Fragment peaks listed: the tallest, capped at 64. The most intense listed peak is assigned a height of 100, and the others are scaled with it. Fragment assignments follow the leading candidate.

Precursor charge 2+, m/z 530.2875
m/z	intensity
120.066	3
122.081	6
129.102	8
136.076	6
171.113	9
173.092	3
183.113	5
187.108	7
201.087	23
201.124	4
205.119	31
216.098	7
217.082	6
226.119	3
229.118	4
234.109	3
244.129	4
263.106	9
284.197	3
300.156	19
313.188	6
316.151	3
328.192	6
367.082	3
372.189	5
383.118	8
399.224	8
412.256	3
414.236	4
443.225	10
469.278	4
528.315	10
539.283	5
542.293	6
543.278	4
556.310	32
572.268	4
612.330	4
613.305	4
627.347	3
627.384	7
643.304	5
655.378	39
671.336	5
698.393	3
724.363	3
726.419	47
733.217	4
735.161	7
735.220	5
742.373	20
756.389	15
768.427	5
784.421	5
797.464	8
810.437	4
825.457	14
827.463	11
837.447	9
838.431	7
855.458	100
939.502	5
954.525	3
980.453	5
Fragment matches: 205.119 (y2 +VS) | 244.129 (b2 +DK) | 372.189 (b3 +Q) | 443.225 (b4 +A) | 556.310 (b5 +I) | 655.378 (b6 +V) | 328.192 (b6++) | 726.419 (b7 +A) | 855.458 (b8 +E) | 954.525 (b9 +V) | 187.108 (y2-H2O) | 316.151 (y3-H2O) | 226.119 (b2-H2O) | 539.283 (b5-NH3) | 837.447 (b8-H2O) | 838.431 (b8-NH3) | 528.315 (a5) | 627.384 (a6) | 827.463 (a8) | 171.113 (int. VA) | 173.092 (int. AE-CO) | 201.087 (int. AE) | 201.124 (int. EV-CO) | 229.118 (int. EV) | 284.197 (int. AIV) | 300.156 (int. VAE) | 313.188 (int. QAI) | 399.224 (int. VAEV) | 412.256 (int. QAIV)
Potential peptides:
1) DKQAIVAEVS | 0.99
PTMs: none; Molecular formula: C45H78N12O17; Theoretical neutral mass: 1058.5608 Da; Backbone bonds with an ion: 8 of 9; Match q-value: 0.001; Organism: Escherichia coli; Cleavage: one end was not made by the enzyme; Order taken from the database: D1-K2

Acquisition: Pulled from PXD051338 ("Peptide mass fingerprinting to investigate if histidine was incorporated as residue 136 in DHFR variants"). The sample was prepared from Escherichia coli. The sample: material: SDS-PAGE gel band of in vitro translated DHFR (PURE system); extract: in-gel Asp-N digest. Digestion was done with Asp-N. Note that the instrument was Orbitrap Exploris 480.